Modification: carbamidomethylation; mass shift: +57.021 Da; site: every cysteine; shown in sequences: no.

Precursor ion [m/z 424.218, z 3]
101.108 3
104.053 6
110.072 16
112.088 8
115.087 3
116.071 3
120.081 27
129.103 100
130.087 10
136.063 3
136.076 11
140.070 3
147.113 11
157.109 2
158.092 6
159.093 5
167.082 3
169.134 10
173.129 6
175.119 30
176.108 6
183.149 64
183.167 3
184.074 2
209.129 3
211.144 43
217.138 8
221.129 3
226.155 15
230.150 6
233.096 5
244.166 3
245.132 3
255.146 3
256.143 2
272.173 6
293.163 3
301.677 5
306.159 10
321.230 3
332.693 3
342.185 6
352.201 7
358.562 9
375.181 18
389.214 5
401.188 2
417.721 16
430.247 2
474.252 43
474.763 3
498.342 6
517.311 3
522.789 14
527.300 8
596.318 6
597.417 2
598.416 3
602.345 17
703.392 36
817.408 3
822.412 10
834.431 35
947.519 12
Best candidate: KPLMTKVS[Phospho]MR (0.99)
Chemical formula: C51H96N15O16PS2
Calculated mass: 1269.6339 Da
Matched intensity: 41%
Backbone bonds with an ion: 4 of 9
From protein: DENN domain-containing protein (NCU03364, V5IPS0)
Protein positions: 486-495
Taxon: Neurospora crassa
Observed mass: 1269.632 Da
Peak annotations: 101.11 a(1); 104.05 imm M; 112.09 imm R-NH3; 157.11 y(1)-H2O; 158.09 y(1)-NH3; 175.12 y(1); 209.13 b(2)-NH3; 226.16 b(2); 301.68 y(5)-H3PO4²⁺; 306.16 y(2); 321.23 b(3)-H2O; 342.19 int PLM; 352.20 y(6)-H3PO4²⁺; 375.18 y(3)-H3PO4; 401.19 y(6)²⁺; 417.72 y(7)-H3PO4²⁺; 474.25 y(4)-H3PO4; 522.79 y(9)-H3PO4²⁺; 602.35 y(5)-H3PO4; 703.39 y(6)-H3PO4; 834.43 y(7)-H3PO4; 947.52 y(8)-H3PO4

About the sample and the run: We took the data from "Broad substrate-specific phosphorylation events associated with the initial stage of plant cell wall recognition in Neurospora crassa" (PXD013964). The sample was prepared from Neurospora crassa. Sample conditions: strain: FGSC 2489; genotype: wild type; medium: Vogel's salts, pre-grown on 2% sucrose; treatment: cellobiose; dose: 0.5%; time: 2 minute; extract: IMAC phosphopeptide enrichment. Proteolytic enzyme: trypsin. Acquisition was done on Q Exactive.